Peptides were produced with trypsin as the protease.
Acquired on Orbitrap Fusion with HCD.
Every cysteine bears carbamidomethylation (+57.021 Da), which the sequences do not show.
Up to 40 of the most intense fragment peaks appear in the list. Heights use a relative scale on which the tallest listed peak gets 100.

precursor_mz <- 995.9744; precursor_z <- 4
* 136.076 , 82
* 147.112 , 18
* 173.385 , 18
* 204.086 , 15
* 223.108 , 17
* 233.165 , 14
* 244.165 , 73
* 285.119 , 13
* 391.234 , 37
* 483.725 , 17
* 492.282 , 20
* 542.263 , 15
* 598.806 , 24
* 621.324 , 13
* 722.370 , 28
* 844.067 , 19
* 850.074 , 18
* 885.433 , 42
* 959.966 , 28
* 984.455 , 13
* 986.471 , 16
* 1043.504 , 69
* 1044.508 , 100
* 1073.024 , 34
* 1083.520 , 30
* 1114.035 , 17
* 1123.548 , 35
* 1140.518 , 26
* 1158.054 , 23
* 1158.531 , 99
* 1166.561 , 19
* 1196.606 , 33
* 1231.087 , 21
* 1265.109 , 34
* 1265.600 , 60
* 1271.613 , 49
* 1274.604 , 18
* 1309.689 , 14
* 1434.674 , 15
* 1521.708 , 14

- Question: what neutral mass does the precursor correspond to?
  Take the m/z, subtract 1.00728, multiply what remains by 4, and you get 3979.868 Da.

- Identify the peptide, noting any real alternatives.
  FIADHGQNTVIIM(ox)GPGHGGPAGTSQSYLDGTYTETFPK (98%)

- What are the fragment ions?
  136.08 → Y immonium
147.11 → y1
233.17 → a2
244.17 → y2
391.23 → y3
483.73 → b9-H2O^2
492.28 → y4
542.26 → b10^2
598.81 → b11^2
621.32 → y5
722.37 → y6
885.43 → y7
959.97 → b19^2
984.46 → b9
1043.50 → y9
1083.52 → b10
1114.04 → b23-H2O^2
1140.52 → y10-H2O
1158.05 → b24-NH3^2
1158.53 → y10
1166.56 → b24^2
1196.61 → b11
1265.11 → b26-H2O^2
1265.60 → b26-NH3^2
1271.61 → y11
1309.69 → b12
1434.67 → y12
1521.71 → y13

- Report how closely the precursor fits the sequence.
  The computed m/z is 995.9744; the error is therefore 0.0 ppm.